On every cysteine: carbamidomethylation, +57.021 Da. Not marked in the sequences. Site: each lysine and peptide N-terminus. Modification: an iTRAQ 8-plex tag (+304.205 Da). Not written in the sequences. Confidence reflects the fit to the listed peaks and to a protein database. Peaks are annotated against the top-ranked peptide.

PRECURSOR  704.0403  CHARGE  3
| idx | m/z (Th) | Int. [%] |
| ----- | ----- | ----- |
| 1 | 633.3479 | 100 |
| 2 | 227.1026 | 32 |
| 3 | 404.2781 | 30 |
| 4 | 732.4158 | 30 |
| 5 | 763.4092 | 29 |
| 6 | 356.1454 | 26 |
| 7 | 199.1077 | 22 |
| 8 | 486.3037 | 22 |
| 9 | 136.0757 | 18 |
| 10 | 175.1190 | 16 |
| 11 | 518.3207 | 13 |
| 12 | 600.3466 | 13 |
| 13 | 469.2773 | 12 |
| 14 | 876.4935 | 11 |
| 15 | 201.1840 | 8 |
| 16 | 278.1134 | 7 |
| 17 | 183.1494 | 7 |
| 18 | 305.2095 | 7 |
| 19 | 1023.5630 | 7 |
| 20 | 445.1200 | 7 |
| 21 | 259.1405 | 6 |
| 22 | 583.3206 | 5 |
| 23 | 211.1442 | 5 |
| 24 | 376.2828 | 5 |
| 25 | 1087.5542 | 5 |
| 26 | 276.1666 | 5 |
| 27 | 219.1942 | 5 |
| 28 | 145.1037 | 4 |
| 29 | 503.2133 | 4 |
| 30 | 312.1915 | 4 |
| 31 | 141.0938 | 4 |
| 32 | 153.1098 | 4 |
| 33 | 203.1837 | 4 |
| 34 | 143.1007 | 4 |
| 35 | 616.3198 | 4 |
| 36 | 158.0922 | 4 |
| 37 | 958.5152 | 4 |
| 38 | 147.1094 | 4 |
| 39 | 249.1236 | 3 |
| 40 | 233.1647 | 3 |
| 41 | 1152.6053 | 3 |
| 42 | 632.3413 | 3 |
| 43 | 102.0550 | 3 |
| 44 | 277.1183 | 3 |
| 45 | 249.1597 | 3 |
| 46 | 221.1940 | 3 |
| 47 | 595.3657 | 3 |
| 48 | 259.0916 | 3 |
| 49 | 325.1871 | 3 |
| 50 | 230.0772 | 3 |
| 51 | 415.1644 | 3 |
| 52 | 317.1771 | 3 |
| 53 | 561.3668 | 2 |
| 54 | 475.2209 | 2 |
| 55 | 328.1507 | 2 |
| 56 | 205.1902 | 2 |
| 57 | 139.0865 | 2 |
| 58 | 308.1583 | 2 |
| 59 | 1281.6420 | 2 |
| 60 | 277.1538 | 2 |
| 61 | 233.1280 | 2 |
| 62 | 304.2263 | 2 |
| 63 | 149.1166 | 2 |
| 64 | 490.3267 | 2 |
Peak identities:
| m/z | ion |
|---|---|
| 175.1190 | y1 |
| 276.1666 | y2 |
| 486.3037 | y4 |
| 600.3466 | y5 |
| 763.4092 | y6 |
| 876.4935 | y7 |
| 1023.5630 | y8 |
| 1152.6053 | y9 |
| 1281.6420 | y10 |
| 404.2781 | b1 |
| 518.3207 | b2 |
| 633.3479 | b3 |
| 732.4158 | b4 |
| 958.5152 | b6 |
| 1087.5542 | b7 |
| 158.0922 | y1-NH3 |
| 259.1405 | y2-NH3 |
| 469.2773 | y4-NH3 |
| 583.3206 | y5-NH3 |
| 616.3198 | b3-NH3 |
| 376.2828 | a1 |
| 490.3267 | a2 |
| 183.1494 | int PL-CO |
| 199.1077 | int PE-CO |
| 211.1442 | int PL |
| 227.1026 | int PE |
| 230.0772 | int ND |
| 249.1236 | int EF-CO |
| 249.1597 | int LY-CO |
| 259.0916 | int EE |
| 277.1183 | int EF |
| 277.1538 | int LY |
| 278.1134 | int YN |
| 312.1915 | int PLT |
| 325.1871 | int NPL |
| 356.1454 | int PEE |
| 503.2133 | int PEEF |
| 102.0550 | imm. E |
| 136.0757 | imm. Y |
| 305.2095 | cleaved tag |
Possible identities:
  VNDVPEEFLYNPLTR (firm, 99%)
Precursor mass error: -2.8 ppm
Explained intensity: 86%
Backbone bonds with an ion: 13 of 14
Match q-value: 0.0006
From protein: SEC24 homolog B, COPII coat complex component (Sec24b, A0ABK0LR69)
Position in protein: 648-662
Neutral mass: 2109.099 Da
Order taken from the database: P12-L13

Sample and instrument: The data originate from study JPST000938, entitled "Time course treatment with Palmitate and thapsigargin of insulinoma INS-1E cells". Organism: Rattus rattus. Conditions of this sample: material: INS-1E insulinoma cells; strain: INS-1E. The digest was prepared with trypsin. Instrument: LTQ Orbitrap Velos (fragmentation by HCD).